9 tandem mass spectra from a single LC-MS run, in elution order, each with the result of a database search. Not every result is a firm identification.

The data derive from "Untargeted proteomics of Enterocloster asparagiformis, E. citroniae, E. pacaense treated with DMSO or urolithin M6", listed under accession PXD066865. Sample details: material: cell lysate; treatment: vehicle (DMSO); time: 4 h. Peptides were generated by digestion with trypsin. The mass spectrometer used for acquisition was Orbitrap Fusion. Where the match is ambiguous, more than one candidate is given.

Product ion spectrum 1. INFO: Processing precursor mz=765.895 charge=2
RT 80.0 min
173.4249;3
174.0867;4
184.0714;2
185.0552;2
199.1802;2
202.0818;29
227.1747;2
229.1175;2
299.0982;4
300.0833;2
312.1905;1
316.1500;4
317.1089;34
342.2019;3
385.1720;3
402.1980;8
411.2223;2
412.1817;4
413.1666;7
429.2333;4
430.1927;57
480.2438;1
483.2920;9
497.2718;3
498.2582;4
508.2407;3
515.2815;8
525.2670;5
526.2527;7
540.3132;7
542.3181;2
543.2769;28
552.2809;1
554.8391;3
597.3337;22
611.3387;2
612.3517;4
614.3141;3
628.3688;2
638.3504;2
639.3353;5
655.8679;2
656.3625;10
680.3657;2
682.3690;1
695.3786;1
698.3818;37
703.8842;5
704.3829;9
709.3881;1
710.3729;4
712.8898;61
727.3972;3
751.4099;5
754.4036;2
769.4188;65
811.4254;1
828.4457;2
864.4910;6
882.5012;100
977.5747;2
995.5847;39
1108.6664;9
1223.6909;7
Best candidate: none found

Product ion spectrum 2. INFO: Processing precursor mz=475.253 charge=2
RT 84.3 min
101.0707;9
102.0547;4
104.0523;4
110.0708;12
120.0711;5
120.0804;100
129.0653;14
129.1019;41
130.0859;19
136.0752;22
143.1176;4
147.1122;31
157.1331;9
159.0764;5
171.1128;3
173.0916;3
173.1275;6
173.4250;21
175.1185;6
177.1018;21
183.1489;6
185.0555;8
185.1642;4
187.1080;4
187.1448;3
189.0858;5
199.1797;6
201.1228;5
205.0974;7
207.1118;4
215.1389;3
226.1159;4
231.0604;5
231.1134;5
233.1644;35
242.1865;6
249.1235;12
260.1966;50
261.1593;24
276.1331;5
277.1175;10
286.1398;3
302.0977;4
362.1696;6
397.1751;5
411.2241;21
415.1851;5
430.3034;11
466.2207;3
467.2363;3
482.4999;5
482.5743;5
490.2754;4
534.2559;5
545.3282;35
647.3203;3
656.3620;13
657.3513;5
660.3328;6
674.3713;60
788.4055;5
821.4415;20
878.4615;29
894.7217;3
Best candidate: AGFEN[+0.9840]GILK 0.99
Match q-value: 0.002
Fragment ions:
101.0707;9 (a2)
102.0547;4 (Imm-E)
104.0523;4 (unknown)
110.0708;12 (unknown)
120.0711;5 (unknown)
120.0804;100 (Imm-F)
129.0653;14 (b2)
129.1019;41 (y1-H2O)
130.0859;19 (y1-NH3)
136.0752;22 (unknown)
143.1176;4 (GI-CO internal)
147.1122;31 (y1)
157.1331;9 (unknown)
159.0764;5 (unknown)
171.1128;3 (GI internal)
173.0916;3 (unknown)
173.1275;6 (unknown)
173.4250;21 (unknown)
175.1185;6 (unknown)
177.1018;21 (GF-CO internal)
183.1489;6 (unknown)
185.0555;8 (unknown)
185.1642;4 (unknown)
187.1080;4 (unknown)
187.1448;3 (unknown)
189.0858;5 (unknown)
199.1797;6 (unknown)
201.1228;5 (unknown)
205.0974;7 (GF internal)
207.1118;4 (unknown)
215.1389;3 (unknown)
226.1159;4 (unknown)
231.0604;5 (unknown)
231.1134;5 (unknown)
233.1644;35 (unknown)
242.1865;6 (y2-H2O)
249.1235;12 (FE-CO internal)
260.1966;50 (y2)
261.1593;24 (unknown)
276.1331;5 (b3)
277.1175;10 (FE internal)
286.1398;3 (N[+0.9840]GI internal)
302.0977;4 (EN[+0.9840]G internal)
362.1696;6 (unknown)
397.1751;5 (unknown)
411.2241;21 (y7++)
415.1851;5 (EN[+0.9840]GI internal)
430.3034;11 (y4)
466.2207;3 (unknown)
467.2363;3 (unknown)
482.4999;5 (unknown)
482.5743;5 (unknown)
490.2754;4 (unknown)
534.2559;5 (unknown)
545.3282;35 (y5)
647.3203;3 (unknown)
656.3620;13 (y6-H2O)
657.3513;5 (y6-NH3)
660.3328;6 (unknown)
674.3713;60 (y6)
788.4055;5 (unknown)
821.4415;20 (y7)
878.4615;29 (y8)
894.7217;3 (unknown)

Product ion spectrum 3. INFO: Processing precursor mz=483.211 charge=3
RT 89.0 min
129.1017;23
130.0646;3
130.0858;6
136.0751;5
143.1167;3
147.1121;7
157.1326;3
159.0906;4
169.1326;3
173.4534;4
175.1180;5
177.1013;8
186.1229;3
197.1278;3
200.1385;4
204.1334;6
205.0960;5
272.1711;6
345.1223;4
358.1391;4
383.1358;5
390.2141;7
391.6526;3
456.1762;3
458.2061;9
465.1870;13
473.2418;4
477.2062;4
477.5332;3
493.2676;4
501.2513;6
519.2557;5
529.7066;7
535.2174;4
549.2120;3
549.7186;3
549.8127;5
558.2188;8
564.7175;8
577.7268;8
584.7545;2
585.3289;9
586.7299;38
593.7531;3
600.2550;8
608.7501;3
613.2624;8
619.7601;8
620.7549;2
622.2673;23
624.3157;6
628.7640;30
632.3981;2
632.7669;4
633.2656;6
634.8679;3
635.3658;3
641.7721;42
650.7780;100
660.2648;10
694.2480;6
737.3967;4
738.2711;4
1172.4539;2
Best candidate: FGGTVTNVDEWGK with a calcium ion in place of two protons (+37.947 Da) (unlocalised) 0.90
Fragment ions:
129.1017;23 (y1-H2O)
130.0646;3 (unknown)
130.0858;6 (y1-NH3)
136.0751;5 (unknown)
143.1167;3 (unknown)
147.1121;7 (y1)
157.1326;3 (unknown)
159.0906;4 (Imm-W)
169.1326;3 (unknown)
173.4534;4 (unknown)
175.1180;5 (unknown)
177.1013;8 (a2)
186.1229;3 (y2-H2O)
197.1278;3 (unknown)
200.1385;4 (unknown)
204.1334;6 (y2)
205.0960;5 (b2)
272.1711;6 (unknown)
345.1223;4 (unknown)
358.1391;4 (unknown)
383.1358;5 (unknown)
390.2141;7 (y3)
391.6526;3 (unknown)
456.1762;3 (unknown)
458.2061;9 (unknown)
465.1870;13 (unknown)
473.2418;4 (unknown)
477.2062;4 (precursor-H2O+++)
477.5332;3 (precursor-NH3+++)
493.2676;4 (unknown)
501.2513;6 (y4-H2O)
519.2557;5 (y4)
529.7066;7 (unknown)
535.2174;4 (unknown)
549.2120;3 (unknown)
549.7186;3 (unknown)
549.8127;5 (unknown)
558.2188;8 (unknown)
564.7175;8 (unknown)
577.7268;8 (unknown)
584.7545;2 (y10-H2O++)
585.3289;9 (unknown)
586.7299;38 (unknown)
593.7531;3 (y10++)
600.2550;8 (unknown)
608.7501;3 (unknown)
613.2624;8 (y11-H2O++)
619.7601;8 (unknown)
620.7549;2 (unknown)
622.2673;23 (y11++)
624.3157;6 (unknown)
628.7640;30 (unknown)
632.3981;2 (unknown)
632.7669;4 (unknown)
633.2656;6 (unknown)
634.8679;3 (unknown)
635.3658;3 (unknown)
641.7721;42 (y12-H2O++)
650.7780;100 (y12++)
660.2648;10 (unknown)
694.2480;6 (unknown)
737.3967;4 (unknown)
738.2711;4 (unknown)
1172.4539;2 (unknown)

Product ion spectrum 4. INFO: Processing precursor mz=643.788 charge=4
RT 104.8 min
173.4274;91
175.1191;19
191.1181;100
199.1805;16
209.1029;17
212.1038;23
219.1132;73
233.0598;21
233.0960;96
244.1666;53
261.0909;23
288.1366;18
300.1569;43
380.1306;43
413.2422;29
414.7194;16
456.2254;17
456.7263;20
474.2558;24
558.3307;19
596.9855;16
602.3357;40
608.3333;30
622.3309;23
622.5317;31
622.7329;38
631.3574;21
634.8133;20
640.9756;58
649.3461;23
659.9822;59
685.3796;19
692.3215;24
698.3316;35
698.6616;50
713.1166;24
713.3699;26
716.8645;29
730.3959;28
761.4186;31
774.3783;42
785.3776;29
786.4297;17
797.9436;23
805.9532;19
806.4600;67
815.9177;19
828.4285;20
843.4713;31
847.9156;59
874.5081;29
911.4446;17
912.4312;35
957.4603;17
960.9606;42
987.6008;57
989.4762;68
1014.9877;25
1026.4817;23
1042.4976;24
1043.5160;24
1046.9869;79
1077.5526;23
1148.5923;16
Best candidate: FAC[+58.0055]VDGPEFDGHLVDFDQAM[+15.9949]KR at M+1 0.90
Fragment ions:
173.4274;91 (unknown)
175.1191;19 (y1)
191.1181;100 (a2)
199.1805;16 (unknown)
209.1029;17 (unknown)
212.1038;23 (unknown)
219.1132;73 (b2)
233.0598;21 (unknown)
233.0960;96 (unknown)
244.1666;53 (unknown)
261.0909;23 (unknown)
288.1366;18 (unknown)
300.1569;43 (unknown)
380.1306;43 (b3)
413.2422;29 (unknown)
414.7194;16 (unknown)
456.2254;17 (y7++)
456.7263;20 (y7++ M+1)
474.2558;24 (unknown)
558.3307;19 (unknown)
596.9855;16 (unknown)
602.3357;40 (unknown)
608.3333;30 (unknown)
622.3309;23 (unknown)
622.5317;31 (unknown)
622.7329;38 (unknown)
631.3574;21 (unknown)
634.8133;20 (unknown)
640.9756;58 (y16+++)
649.3461;23 (y5)
659.9822;59 (y17+++)
685.3796;19 (unknown)
692.3215;24 (unknown)
698.3316;35 (y18+++)
698.6616;50 (y18+++ M+1)
713.1166;24 (unknown)
713.3699;26 (unknown)
716.8645;29 (y12++)
730.3959;28 (unknown)
761.4186;31 (unknown)
774.3783;42 (y13++)
785.3776;29 (unknown)
786.4297;17 (unknown)
797.9436;23 (unknown)
805.9532;19 (unknown)
806.4600;67 (unknown)
815.9177;19 (unknown)
828.4285;20 (unknown)
843.4713;31 (unknown)
847.9156;59 (y14++)
874.5081;29 (unknown)
911.4446;17 (y7)
912.4312;35 (y15++)
957.4603;17 (unknown)
960.9606;42 (y16++)
987.6008;57 (unknown)
989.4762;68 (y17++)
1014.9877;25 (y18-CH4SO++)
1026.4817;23 (y8)
1042.4976;24 (unknown)
1043.5160;24 (unknown)
1046.9869;79 (y18++)
1077.5526;23 (unknown)
1148.5923;16 (unknown)

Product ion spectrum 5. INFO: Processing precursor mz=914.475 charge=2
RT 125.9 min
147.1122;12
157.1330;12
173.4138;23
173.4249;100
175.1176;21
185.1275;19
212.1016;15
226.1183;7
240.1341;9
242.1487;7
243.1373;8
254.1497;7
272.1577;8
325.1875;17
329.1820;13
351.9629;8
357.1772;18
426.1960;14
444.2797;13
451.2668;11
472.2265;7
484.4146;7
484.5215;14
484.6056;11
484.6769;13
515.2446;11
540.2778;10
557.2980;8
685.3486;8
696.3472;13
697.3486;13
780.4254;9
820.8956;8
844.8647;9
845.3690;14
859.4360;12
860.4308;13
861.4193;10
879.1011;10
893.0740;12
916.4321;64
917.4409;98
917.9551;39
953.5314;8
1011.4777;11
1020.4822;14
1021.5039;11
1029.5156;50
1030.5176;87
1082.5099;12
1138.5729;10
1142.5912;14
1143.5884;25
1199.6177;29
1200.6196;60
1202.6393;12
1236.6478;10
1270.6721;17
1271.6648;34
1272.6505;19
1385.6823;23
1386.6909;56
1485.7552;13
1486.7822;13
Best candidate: IASAVDAGILGYNMYIR at M+1 0.99
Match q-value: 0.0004
Fragment ions:
147.1122;12 (unknown)
157.1330;12 (a2)
173.4138;23 (unknown)
173.4249;100 (unknown)
175.1176;21 (y1)
185.1275;19 (b2)
212.1016;15 (unknown)
226.1183;7 (unknown)
240.1341;9 (unknown)
242.1487;7 (AGI internal)
243.1373;8 (unknown)
254.1497;7 (b3-H2O)
272.1577;8 (b3)
325.1875;17 (b4-H2O)
329.1820;13 (ASAV internal)
351.9629;8 (unknown)
357.1772;18 (AVDA internal)
426.1960;14 (unknown)
444.2797;13 (unknown)
451.2668;11 (y3)
472.2265;7 (unknown)
484.4146;7 (unknown)
484.5215;14 (unknown)
484.6056;11 (unknown)
484.6769;13 (unknown)
515.2446;11 (unknown)
540.2778;10 (unknown)
557.2980;8 (unknown)
685.3486;8 (b8)
696.3472;13 (y5)
697.3486;13 (y5 M+1)
780.4254;9 (b9-H2O)
820.8956;8 (unknown)
844.8647;9 (unknown)
845.3690;14 (unknown)
859.4360;12 (unknown)
860.4308;13 (unknown)
861.4193;10 (unknown)
879.1011;10 (unknown)
893.0740;12 (unknown)
916.4321;64 (y7)
917.4409;98 (y7 M+1)
917.9551;39 (unknown)
953.5314;8 (unknown)
1011.4777;11 (unknown)
1020.4822;14 (unknown)
1021.5039;11 (unknown)
1029.5156;50 (y8)
1030.5176;87 (y8 M+1)
1082.5099;12 (unknown)
1138.5729;10 (unknown)
1142.5912;14 (y9)
1143.5884;25 (y9 M+1)
1199.6177;29 (y10)
1200.6196;60 (y10 M+1)
1202.6393;12 (unknown)
1236.6478;10 (unknown)
1270.6721;17 (unknown)
1271.6648;34 (unknown)
1272.6505;19 (unknown)
1385.6823;23 (y12)
1386.6909;56 (y12 M+1)
1485.7552;13 (unknown)
1486.7822;13 (unknown)

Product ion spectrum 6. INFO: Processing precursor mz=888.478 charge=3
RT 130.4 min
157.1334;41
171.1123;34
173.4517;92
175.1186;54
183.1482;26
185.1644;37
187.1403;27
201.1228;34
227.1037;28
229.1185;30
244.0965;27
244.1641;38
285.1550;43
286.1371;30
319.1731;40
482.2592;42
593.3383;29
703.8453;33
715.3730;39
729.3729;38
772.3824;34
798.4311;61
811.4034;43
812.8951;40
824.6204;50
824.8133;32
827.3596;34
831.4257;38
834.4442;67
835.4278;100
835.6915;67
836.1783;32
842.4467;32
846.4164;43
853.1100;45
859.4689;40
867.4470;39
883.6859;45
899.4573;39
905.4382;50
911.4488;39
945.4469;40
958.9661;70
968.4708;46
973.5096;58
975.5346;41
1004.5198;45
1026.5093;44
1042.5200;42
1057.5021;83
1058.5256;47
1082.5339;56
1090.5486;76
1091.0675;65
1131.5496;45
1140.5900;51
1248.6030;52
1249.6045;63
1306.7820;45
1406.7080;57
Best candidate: LGNVVYNSIKNVLSSTNQADIISGR at M+1 0.85
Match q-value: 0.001
Fragment ions:
157.1334;41 (unknown)
171.1123;34 (b2)
173.4517;92 (unknown)
175.1186;54 (y1)
183.1482;26 (unknown)
185.1644;37 (unknown)
187.1403;27 (unknown)
201.1228;34 (unknown)
227.1037;28 (unknown)
229.1185;30 (unknown)
244.0965;27 (unknown)
244.1641;38 (unknown)
285.1550;43 (b3)
286.1371;30 (unknown)
319.1731;40 (y3)
482.2592;42 (unknown)
593.3383;29 (unknown)
703.8453;33 (unknown)
715.3730;39 (unknown)
729.3729;38 (unknown)
772.3824;34 (unknown)
798.4311;61 (unknown)
811.4034;43 (unknown)
812.8951;40 (unknown)
824.6204;50 (unknown)
824.8133;32 (unknown)
827.3596;34 (unknown)
831.4257;38 (unknown)
834.4442;67 (unknown)
835.4278;100 (unknown)
835.6915;67 (unknown)
836.1783;32 (unknown)
842.4467;32 (y8-NH3)
846.4164;43 (unknown)
853.1100;45 (unknown)
859.4689;40 (y8)
867.4470;39 (unknown)
883.6859;45 (unknown)
899.4573;39 (unknown)
905.4382;50 (unknown)
911.4488;39 (unknown)
945.4469;40 (unknown)
958.9661;70 (unknown)
968.4708;46 (unknown)
973.5096;58 (y9)
975.5346;41 (unknown)
1004.5198;45 (unknown)
1026.5093;44 (unknown)
1042.5200;42 (unknown)
1057.5021;83 (unknown)
1058.5256;47 (unknown)
1082.5339;56 (unknown)
1090.5486;76 (y20++)
1091.0675;65 (unknown)
1131.5496;45 (unknown)
1140.5900;51 (unknown)
1248.6030;52 (y12)
1249.6045;63 (y12 M+1)
1306.7820;45 (unknown)
1406.7080;57 (unknown)

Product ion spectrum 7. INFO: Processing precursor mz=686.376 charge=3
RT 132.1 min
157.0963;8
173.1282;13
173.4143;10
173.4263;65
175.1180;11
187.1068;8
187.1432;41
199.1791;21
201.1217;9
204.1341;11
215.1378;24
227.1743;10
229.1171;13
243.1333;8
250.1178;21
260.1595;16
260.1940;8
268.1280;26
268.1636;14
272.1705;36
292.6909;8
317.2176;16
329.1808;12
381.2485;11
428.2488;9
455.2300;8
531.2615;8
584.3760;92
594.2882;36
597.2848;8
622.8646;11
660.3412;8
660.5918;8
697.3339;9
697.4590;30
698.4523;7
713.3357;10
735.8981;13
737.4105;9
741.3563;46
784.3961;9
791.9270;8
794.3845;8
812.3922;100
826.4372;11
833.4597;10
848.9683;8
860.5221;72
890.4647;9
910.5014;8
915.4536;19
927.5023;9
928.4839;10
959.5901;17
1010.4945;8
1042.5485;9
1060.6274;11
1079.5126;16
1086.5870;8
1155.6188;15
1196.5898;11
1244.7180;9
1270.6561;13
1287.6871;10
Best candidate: HEIDVFAPSTVYLPGILGK at M+1 0.99
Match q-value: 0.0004
Fragment ions:
157.0963;8 (unknown)
173.1282;13 (TV-CO internal)
173.4143;10 (unknown)
173.4263;65 (unknown)
175.1180;11 (unknown)
187.1068;8 (y2-NH3)
187.1432;41 (unknown)
199.1791;21 (IL-CO internal)
201.1217;9 (TV internal)
204.1341;11 (y2)
215.1378;24 (EI-CO internal)
227.1743;10 (IL internal)
229.1171;13 (ID internal)
243.1333;8 (EI internal)
250.1178;21 (unknown)
260.1595;16 (unknown)
260.1940;8 (unknown)
268.1280;26 (unknown)
268.1636;14 (LPG internal)
272.1705;36 (unknown)
292.6909;8 (y6++)
317.2176;16 (y3)
329.1808;12 (unknown)
381.2485;11 (LPGI internal)
428.2488;9 (unknown)
455.2300;8 (b8++)
531.2615;8 (unknown)
584.3760;92 (y6)
594.2882;36 (b5)
597.2848;8 (unknown)
622.8646;11 (y12++)
660.3412;8 (unknown)
660.5918;8 (unknown)
697.3339;9 (unknown)
697.4590;30 (y7)
698.4523;7 (unknown)
713.3357;10 (unknown)
735.8981;13 (unknown)
737.4105;9 (unknown)
741.3563;46 (b6)
784.3961;9 (a7)
791.9270;8 (unknown)
794.3845;8 (b7-H2O)
812.3922;100 (b7)
826.4372;11 (unknown)
833.4597;10 (unknown)
848.9683;8 (unknown)
860.5221;72 (y8)
890.4647;9 (unknown)
910.5014;8 (unknown)
915.4536;19 (unknown)
927.5023;9 (unknown)
928.4839;10 (unknown)
959.5901;17 (y9)
1010.4945;8 (unknown)
1042.5485;9 (unknown)
1060.6274;11 (unknown)
1079.5126;16 (b10-H2O)
1086.5870;8 (unknown)
1155.6188;15 (unknown)
1196.5898;11 (b11)
1244.7180;9 (y12)
1270.6561;13 (unknown)
1287.6871;10 (unknown)

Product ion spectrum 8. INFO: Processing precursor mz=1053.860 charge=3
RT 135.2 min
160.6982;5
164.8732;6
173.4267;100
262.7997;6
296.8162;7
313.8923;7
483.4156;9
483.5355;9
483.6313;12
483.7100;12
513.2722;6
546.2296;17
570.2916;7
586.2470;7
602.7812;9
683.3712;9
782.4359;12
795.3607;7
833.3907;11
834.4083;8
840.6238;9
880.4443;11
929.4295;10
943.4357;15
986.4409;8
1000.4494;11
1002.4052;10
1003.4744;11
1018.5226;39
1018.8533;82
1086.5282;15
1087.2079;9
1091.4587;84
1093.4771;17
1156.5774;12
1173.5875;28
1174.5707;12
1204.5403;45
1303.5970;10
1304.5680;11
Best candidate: FGGTVNAQEVGLPVTQSGLVLPC[+58.0055]GASGRWEA at M+1 0.60
Fragment ions:
160.6982;5 (unknown)
164.8732;6 (unknown)
173.4267;100 (unknown)
262.7997;6 (unknown)
296.8162;7 (unknown)
313.8923;7 (unknown)
483.4156;9 (unknown)
483.5355;9 (unknown)
483.6313;12 (unknown)
483.7100;12 (unknown)
513.2722;6 (unknown)
546.2296;17 (y10++)
570.2916;7 (PVTQSG internal)
586.2470;7 (unknown)
602.7812;9 (y11++)
683.3712;9 (unknown)
782.4359;12 (unknown)
795.3607;7 (unknown)
833.3907;11 (y8)
834.4083;8 (unknown)
840.6238;9 (unknown)
880.4443;11 (unknown)
929.4295;10 (unknown)
943.4357;15 (unknown)
986.4409;8 (b10-NH3)
1000.4494;11 (unknown)
1002.4052;10 (unknown)
1003.4744;11 (b10)
1018.5226;39 (unknown)
1018.8533;82 (unknown)
1086.5282;15 (unknown)
1087.2079;9 (unknown)
1091.4587;84 (y10)
1093.4771;17 (unknown)
1156.5774;12 (b12-NH3)
1173.5875;28 (b12)
1174.5707;12 (unknown)
1204.5403;45 (y11)
1303.5970;10 (y12)
1304.5680;11 (unknown)

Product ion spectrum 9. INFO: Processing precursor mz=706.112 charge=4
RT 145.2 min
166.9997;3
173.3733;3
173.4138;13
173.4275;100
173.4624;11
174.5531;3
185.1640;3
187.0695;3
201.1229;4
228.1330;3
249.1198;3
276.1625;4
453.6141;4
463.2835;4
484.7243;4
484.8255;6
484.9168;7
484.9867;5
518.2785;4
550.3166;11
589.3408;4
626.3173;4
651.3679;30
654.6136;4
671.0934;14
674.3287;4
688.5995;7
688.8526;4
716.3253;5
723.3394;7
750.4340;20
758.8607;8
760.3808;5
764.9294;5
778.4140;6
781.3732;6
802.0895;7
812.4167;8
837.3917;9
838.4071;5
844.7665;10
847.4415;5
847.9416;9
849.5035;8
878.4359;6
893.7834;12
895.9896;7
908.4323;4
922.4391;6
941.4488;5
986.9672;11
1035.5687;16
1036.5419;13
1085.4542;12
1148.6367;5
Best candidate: not identified